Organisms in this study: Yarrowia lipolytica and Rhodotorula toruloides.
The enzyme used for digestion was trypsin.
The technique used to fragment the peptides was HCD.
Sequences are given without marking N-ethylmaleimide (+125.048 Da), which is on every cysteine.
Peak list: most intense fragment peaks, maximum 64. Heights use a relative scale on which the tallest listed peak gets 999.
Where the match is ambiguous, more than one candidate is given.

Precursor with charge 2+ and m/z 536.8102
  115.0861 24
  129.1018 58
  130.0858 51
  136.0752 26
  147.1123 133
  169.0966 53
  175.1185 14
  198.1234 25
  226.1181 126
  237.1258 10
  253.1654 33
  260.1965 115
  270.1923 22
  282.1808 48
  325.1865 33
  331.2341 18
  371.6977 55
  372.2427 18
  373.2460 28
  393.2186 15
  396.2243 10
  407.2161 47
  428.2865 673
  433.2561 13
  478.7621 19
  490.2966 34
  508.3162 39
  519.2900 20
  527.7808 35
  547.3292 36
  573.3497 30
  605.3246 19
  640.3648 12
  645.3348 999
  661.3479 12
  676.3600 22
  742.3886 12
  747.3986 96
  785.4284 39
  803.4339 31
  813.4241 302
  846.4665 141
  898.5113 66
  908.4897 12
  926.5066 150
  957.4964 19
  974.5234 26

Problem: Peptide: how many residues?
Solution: Residues: 9.

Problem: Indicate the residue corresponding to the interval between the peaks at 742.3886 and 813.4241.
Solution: Delta = 71.0355; match: alanine (A) (residue mass 71.0371).

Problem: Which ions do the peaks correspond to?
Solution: 147.1123 = y1, 260.1965 = y2, 331.2341 = y3, 428.2865 = y4, 640.3648 = y6, 803.4339 = y7, 270.1923 = b2, 433.2561 = b3, 645.3348 = b5, 742.3886 = b6, 371.6977 = b6++, 813.4241 = b7, 407.2161 = b7++, 926.5066 = b8, 129.1018 = y1-H2O, 130.0858 = y1-NH3, 253.1654 = b2-NH3, 908.4897 = b8-H2O, 785.4284 = a7, 898.5113 = a8, 169.0966 = int PA, 282.1808 = int PAI, 136.0752 = immonium Y

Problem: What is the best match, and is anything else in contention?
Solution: IRYPDPAIK
Posterior probability: 0.99

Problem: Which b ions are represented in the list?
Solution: b2, b3, b5, b6, b7 and b8.

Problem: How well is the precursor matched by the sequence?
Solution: The error is -1.7 ppm relative to the theoretical m/z of 536.8111.

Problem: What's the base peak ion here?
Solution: The annotation at m/z 645.3348 is b5, which stands for the first 5 residues (IRYPD), charge 1+.

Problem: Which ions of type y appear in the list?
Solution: y1, y2, y3, y4, y6 and y7.